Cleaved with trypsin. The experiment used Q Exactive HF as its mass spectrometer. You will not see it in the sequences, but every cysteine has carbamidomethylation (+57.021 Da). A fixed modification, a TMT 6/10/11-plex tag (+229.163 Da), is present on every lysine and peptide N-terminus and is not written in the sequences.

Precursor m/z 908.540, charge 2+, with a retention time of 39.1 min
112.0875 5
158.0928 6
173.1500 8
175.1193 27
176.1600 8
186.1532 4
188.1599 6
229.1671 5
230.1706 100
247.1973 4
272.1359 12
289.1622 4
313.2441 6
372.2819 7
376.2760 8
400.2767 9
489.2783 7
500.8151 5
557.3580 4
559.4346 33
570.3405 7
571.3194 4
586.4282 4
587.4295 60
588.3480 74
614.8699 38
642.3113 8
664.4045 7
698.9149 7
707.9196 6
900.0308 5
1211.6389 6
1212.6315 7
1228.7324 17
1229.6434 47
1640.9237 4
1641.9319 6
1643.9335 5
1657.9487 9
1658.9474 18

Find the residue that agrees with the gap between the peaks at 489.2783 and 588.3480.
Between the peaks lies a gap of 99.0697, matching valine (V), for which the residue mass is 99.0684.

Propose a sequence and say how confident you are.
{"KPASGTLDVSLNR": "almost certain"}

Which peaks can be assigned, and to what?
230.1706 tag ion
588.3480 y(5)
587.4295 b(1)
1229.6434 y(12)
614.8699 b(8)++
559.4346 a(1)
175.1193 y(1)
1228.7324 b(8)
272.1359 y(2)-NH3
570.3405 y(5)-H2O
698.9149 b(10)-H2O++
664.4045 b(9)++
489.2783 y(4)
1212.6315 y(12)-NH3
1211.6389 y(12)-H2O
158.0928 y(1)-NH3
707.9196 b(10)++
500.8151 b(6)++
112.0875 Imm-R-NH3
900.0308 p-NH3++
557.3580 b(7)++
571.3194 y(5)-NH3
289.1622 y(2)

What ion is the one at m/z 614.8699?
The peak at m/z 614.8699 is the ion b(8)++, which here means the first 8 residues (KPASGTLD), charge 2+.